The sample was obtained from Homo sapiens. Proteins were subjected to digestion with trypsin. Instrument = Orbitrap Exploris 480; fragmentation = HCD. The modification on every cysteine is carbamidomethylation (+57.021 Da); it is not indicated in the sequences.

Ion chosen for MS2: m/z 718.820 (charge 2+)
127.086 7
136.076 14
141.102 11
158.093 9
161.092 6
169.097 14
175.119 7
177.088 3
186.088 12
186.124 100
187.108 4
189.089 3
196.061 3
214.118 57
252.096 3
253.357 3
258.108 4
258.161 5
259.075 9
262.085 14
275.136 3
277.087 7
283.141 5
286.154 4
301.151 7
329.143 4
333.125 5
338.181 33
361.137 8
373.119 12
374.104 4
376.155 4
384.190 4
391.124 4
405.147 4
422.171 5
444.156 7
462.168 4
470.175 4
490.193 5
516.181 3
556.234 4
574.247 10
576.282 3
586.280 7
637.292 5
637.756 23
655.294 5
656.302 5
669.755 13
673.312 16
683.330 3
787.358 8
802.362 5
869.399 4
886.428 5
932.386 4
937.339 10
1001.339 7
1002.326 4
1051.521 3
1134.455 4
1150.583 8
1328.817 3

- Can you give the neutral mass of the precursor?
  Using (m/z − 1.00728) × 2, the mass is 1435.625 Da.

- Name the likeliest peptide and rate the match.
  - NVSTGDVNVEM(+15.99)NAA (99%)

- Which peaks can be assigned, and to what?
  y2 161.092; y3 275.136; y4 422.171; b2 214.118; b3 301.151; b6 574.247; b7 673.312; b8 787.358; b9 886.428; y3-NH3 258.108; y4-NH3 405.147; y6-CH4SO 586.280; b3-H2O 283.141; b4-H2O 384.190; b6-H2O 556.234; b9-NH3 869.399; a2 186.124; int. NA-CO 158.093; int. VS-H2O 169.097; int. NA 186.088; int. VS 187.108; int. EM(+15.99)-H2O 259.075; int. M(+15.99)N 262.085; int. EM(+15.99) 277.087; int. DVN 329.143; int. M(+15.99)NA 333.125; int. STGD 361.137; int. VEM(+15.99) 376.155; int. EM(+15.99)NA 462.168; int. NVEM(+15.99) 490.193

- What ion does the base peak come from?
  The signal at m/z 186.124 corresponds to a2, namely the first 2 residues (NV), charge 1+, minus CO.

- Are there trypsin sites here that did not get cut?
  It has none.

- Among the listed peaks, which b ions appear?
  b2, b3, b6, b7, b8 and b9.